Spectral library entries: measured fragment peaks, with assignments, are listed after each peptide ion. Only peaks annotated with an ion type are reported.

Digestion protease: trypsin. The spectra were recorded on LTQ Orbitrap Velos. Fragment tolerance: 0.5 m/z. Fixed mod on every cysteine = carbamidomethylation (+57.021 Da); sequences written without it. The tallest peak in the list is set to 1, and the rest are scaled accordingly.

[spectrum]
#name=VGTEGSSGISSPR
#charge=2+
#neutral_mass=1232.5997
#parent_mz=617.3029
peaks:
"258.10","0.06" b(3)
"272.17","0.07" y(2)
"359.19","0.17" y(3)
"369.19","0.07" b(4)-H2O
"387.23","0.11" b(4)
"426.29","0.06" b(5)-H2O
"444.22","0.05" b(5)
"446.25","0.19" y(4)
"447.23","0.05" y(4) 13C
"513.29","0.07" b(6)-H2O
"539.35","0.10" y(11)²⁺
"559.36","0.10" y(5)
"598.30","0.96" y(6)-H2O
"599.35","1.00" y(6)-NH3
"600.31","0.40" y(6)-NH3 13C
"608.12","0.57" precursor-H2O²⁺
"703.34","0.13" y(7)
"704.34","0.05" y(7) 13C
"770.33","0.07" b(9)-H2O
"790.37","0.10" y(8)
"847.37","0.25" y(9)
"848.42","0.10" y(9) 13C
"976.40","0.05" y(10)
Reliability: 99%

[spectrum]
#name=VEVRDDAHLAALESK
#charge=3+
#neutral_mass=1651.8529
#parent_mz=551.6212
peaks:
"234.10","0.24" y(2)
"434.64","0.08" y(8)²⁺
"461.79","0.61" b(8)²⁺
"470.43","0.75" y(9)²⁺
"475.68","0.30" y(13)³⁺
"476.35","0.10" y(4)
"518.39","0.45" b(9)²⁺
"528.02","0.14" y(10)²⁺
"589.45","0.34" b(11)²⁺
"600.30","0.10" y(6)-H2O
"618.33","0.41" y(6)
"619.32","0.16" y(6) 13C
"710.46","1.00" b(13)²⁺
"714.29","0.60" b(6)
"715.32","0.33" b(6) 13C
"731.40","0.35" y(7)
"732.41","0.12" y(7) 13C
"785.33","0.14" b(7)
Reliability: 99%

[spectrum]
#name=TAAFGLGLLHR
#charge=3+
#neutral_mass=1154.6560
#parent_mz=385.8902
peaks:
"145.02","0.09" a(2)
"173.04","0.11" b(2)
"244.09","0.02" b(3)
"298.31","0.02" y(5)²⁺
"425.26","0.03" y(3)
"456.90","0.15" y(8)²⁺
"492.46","1.00" y(9)²⁺
"527.87","0.11" y(10)²⁺
Reliability: 99%

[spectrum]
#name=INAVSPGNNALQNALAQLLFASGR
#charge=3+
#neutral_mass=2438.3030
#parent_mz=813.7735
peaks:
"319.12","0.25" y(3)
"390.14","0.29" y(4)
"391.20","0.08" y(4) 13C
"467.20","0.11" b(5)-H2O
"485.26","0.16" b(5)
"519.24","0.08" y(5)-H2O
"537.25","0.85" y(5)
"538.22","0.26" y(5) 13C
"650.41","0.50" y(6)
"651.39","0.14" y(6) 13C
"682.94","0.27" b(14)²⁺
"739.51","0.14" b(15)²⁺
"763.45","0.18" y(7)
"764.48","0.09" y(7) 13C
"886.62","0.09" b(18)-H2O²⁺
"895.65","1.00" b(18)²⁺
"952.15","0.68" b(19)²⁺
"962.51","0.24" y(9)
"963.46","0.11" y(9) 13C
"1021.65","0.38" y(20)²⁺
"1025.75","0.37" b(20)²⁺
"1051.60","0.09" b(11)
"1061.19","0.39" b(21)²⁺
"1075.61","0.09" y(10)
"1104.72","0.43" b(22)²⁺
Reliability: 99%